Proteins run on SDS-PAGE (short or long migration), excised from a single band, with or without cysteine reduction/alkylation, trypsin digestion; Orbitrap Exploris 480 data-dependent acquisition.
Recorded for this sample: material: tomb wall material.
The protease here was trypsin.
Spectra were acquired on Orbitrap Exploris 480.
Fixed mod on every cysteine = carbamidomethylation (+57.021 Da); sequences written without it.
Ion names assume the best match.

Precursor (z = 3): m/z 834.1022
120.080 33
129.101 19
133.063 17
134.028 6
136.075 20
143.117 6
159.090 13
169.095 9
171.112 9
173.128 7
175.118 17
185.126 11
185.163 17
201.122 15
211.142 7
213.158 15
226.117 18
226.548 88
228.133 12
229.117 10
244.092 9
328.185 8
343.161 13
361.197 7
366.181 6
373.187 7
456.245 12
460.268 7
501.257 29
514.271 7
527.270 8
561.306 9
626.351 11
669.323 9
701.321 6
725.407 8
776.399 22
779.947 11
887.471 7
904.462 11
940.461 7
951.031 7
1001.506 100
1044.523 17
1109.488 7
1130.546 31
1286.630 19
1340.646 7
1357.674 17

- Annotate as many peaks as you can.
  175.118 is y1 +R; 361.197 is y2 +W; 460.268 is y3 +V; 561.306 is y4 +T; 776.399 is y6 +SQ; 904.462 is y7 +Q; 1001.506 is y8 +P; 501.257 is y8++; 1130.546 is y9 +E; 1286.630 is y11 +GV; 1357.674 is y12 +A; 213.158 is b2 +VL; 328.185 is b3 +D; 456.245 is b5 +GA; 626.351 is b7 +VA; 725.407 is b8 +V; 1044.523 is b11 +FDG; 1340.646 is y12-NH3; 185.163 is a2; 143.117 is internal AV-CO; 171.112 is internal AV; 173.128 is internal TV-CO; 201.122 is internal TV; 226.117 is internal PQ; 228.133 is internal GAV; 229.117 is internal LD; 244.092 is internal DGA; 343.161 is internal DGAV; 120.080 is immonium F; 159.090 is immonium W

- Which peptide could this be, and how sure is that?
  {"VLDGAVAVFDGVAGVEPQSQTVWR": 0.99}

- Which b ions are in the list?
  b2, b3, b5, b7, b8 and b11.

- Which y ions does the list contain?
  y1, y2, y3, y4, y6, y7, y8, y9, y11 and y12.